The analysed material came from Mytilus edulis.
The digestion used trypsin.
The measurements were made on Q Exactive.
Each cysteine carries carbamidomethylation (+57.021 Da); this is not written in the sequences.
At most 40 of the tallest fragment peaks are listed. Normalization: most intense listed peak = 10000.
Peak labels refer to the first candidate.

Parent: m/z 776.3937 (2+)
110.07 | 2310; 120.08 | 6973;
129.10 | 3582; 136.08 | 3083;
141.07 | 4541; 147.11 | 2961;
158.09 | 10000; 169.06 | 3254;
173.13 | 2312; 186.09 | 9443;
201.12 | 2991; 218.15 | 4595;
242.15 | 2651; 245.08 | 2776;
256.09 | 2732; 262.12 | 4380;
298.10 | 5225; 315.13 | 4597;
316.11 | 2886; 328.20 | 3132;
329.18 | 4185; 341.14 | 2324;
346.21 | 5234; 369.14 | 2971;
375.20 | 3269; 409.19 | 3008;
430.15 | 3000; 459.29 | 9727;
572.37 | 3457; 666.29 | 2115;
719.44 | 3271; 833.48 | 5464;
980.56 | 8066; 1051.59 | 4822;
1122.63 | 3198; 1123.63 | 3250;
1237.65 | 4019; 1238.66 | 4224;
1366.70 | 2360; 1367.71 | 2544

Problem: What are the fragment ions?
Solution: {"y1": 147.11, "y2": 218.15, "y3": 346.21, "y4": 459.29, "y5": 572.37, "y6": 719.44, "y7": 833.48, "y8": 980.56, "y9": 1051.59, "y10": 1122.63, "y11": 1237.65, "y12": 1366.70, "b2": 186.09, "b3": 315.13, "b4": 430.15, "y1-H2O": 129.10, "y2-NH3": 201.12, "y3-H2O": 328.20, "y3-NH3": 329.18, "b2-NH3": 169.06, "b3-NH3": 298.10, "a2": 158.09, "internal LQ": 242.15, "internal ED": 245.08, "internal FN": 262.12, "internal AED": 316.11, "internal NFI": 375.20, "internal FNF": 409.19, "imm. F": 120.08, "y10 M+1": 1123.63, "y11 M+1": 1238.66, "y12 M+1": 1367.71}

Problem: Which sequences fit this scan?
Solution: NAEDAAFNFILQAK (prob. 0.99)

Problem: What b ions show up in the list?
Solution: b2, b3 and b4.